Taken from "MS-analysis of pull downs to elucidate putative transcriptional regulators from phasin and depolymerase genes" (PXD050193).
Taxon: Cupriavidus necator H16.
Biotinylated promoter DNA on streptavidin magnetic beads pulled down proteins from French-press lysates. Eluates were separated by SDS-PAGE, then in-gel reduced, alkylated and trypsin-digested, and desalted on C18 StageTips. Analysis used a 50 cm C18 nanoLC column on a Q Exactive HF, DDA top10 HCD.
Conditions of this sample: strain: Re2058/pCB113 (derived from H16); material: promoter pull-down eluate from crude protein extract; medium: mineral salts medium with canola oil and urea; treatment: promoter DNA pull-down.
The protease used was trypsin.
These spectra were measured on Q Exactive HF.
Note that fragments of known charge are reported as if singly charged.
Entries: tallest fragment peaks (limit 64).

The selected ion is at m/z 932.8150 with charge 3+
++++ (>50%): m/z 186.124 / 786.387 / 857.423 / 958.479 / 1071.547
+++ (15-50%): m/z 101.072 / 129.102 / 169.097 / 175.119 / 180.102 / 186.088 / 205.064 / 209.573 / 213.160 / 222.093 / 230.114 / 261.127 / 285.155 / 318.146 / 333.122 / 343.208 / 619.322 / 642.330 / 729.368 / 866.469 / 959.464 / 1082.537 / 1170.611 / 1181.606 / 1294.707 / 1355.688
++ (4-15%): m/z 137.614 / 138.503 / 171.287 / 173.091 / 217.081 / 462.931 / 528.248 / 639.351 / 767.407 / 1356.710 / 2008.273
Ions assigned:
101.07 → a_1
169.10 → int. PA
173.09 → int. TA
175.12 → y_1
186.09 → b_2
205.06 → int. M[+15.9949]G
213.16 → int. VI
217.08 → int. SE
230.11 → int. TAG
261.13 → int. IM[+15.9949]
285.16 → b_3
318.15 → int. IM[+15.9949]G
333.12 → int. M[+15.9949]GQ
343.21 → y_3
639.35 → b_6
642.33 → y_6
729.37 → y_7
767.41 → b_7
786.39 → y_8
857.42 → y_9
866.47 → b_8
958.48 → y_10
1071.55 → y_11
1082.54 → b_10
1170.61 → y_12
1181.61 → b_11
1294.71 → b_12
1355.69 → y_14
Sequence: [+57.0215]-AGVKPEQVSEVIM[+15.9949]GQVLTAGSGQNPAR 0.70
Measured neutral mass: 2795.423 Da